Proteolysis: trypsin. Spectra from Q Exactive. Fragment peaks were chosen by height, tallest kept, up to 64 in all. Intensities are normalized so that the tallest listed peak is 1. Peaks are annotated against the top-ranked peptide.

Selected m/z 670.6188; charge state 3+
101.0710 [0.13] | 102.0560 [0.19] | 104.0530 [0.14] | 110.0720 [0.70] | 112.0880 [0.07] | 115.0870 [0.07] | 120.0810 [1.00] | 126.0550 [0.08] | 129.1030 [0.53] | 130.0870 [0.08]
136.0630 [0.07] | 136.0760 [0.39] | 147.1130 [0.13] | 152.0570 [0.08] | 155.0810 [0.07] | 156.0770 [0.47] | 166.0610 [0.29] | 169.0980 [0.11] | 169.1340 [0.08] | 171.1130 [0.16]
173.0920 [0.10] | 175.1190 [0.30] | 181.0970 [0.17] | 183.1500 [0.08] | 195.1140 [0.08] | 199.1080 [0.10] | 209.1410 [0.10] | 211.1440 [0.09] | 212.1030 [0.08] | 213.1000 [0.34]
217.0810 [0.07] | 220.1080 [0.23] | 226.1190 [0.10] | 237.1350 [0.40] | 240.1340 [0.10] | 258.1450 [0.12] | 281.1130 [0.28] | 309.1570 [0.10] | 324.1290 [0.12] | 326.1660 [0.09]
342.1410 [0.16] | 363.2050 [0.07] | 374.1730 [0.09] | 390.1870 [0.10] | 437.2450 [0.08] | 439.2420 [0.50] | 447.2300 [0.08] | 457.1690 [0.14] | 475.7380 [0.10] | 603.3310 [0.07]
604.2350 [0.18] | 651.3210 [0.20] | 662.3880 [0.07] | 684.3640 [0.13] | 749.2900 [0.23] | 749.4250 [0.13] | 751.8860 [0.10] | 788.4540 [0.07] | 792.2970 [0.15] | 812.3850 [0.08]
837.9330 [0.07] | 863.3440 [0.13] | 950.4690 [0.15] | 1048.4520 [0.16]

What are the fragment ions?
101.0710 (imm. Q) | 102.0560 (imm. E) | 104.0530 (imm. M) | 110.0720 (imm. H) | 112.0880 (imm. R-17) | 120.0810 (imm. F) | 156.0770 (y1) | 171.1130 (int VA) | 213.1000 (y2) | 324.1290 (y3-18) | 326.1660 (b6-98^2) | 342.1410 (y3) | 439.2420 (b4-98) | 447.2300 (b8-98^2) | 457.1690 (y4) | 475.7380 (b9-98^2) | 604.2350 (y5) | 651.3210 (b6-98) | 749.2900 (b6) | 792.2970 (y7) | 863.3440 (y8) | 950.4690 (b9-98) | 1048.4520 (b9)

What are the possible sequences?
* RQAT(ph)PDLEGVAGMFDEGH (prob. 0.99)